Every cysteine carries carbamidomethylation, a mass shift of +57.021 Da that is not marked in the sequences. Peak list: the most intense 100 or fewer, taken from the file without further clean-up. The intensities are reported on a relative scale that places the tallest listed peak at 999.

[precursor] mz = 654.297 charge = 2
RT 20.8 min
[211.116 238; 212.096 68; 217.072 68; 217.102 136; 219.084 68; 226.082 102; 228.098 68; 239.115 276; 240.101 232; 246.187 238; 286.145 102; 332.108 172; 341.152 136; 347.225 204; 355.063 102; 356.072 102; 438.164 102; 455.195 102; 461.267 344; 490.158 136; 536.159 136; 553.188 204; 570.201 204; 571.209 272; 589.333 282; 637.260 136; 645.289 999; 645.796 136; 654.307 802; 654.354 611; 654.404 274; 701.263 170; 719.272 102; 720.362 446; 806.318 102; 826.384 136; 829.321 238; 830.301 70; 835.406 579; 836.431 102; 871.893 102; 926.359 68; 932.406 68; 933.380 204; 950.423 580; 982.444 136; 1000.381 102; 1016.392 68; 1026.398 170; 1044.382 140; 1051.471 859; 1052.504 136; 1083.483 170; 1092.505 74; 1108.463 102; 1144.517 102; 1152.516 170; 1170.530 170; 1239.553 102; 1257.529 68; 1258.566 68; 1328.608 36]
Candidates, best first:
  QQTDDMQNTVK (99%)
Modified residues: none | Elemental formula: C51H86N16O22S | Calculated mass: 1306.5823 Da | Intensity explained: 52% | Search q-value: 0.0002 | Precursor neutral mass: 1306.579 Da | Stretches of unproven order: T9-K11
Annotated peaks: y3 at 347.225, y4 at 461.267, y5 at 589.333, y6 at 720.362, y7 at 835.406, y8 at 950.423, y9 at 1051.471, b6 at 719.272, y8-H2O at 932.406, y8-NH3 at 933.380, b2-H2O at 239.115, b2-NH3 at 240.101, b3-NH3 at 341.152, b4-H2O at 455.195, b5-NH3 at 571.209, b6-H2O at 701.263, b7-H2O at 829.321, b7-NH3 at 830.301, parent-H2O²⁺ at 645.289, internal TDD at 332.108, internal DDMQ at 490.158, parent-H2O²⁺ M+1 at 645.796

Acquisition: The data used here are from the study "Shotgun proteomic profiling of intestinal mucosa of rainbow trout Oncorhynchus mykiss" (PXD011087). organism=Oncorhynchus mykiss. Conditions of this sample: material: posterior intestinal mucosa; treatment: Yersinia ruckeri biotype 1 (CSF007-82) bath exposure; time: 3 days post exposure; extract: FASP tryptic digest. The proteins were cleaved with trypsin. The mass spectrometer used for acquisition was TripleTOF 5600.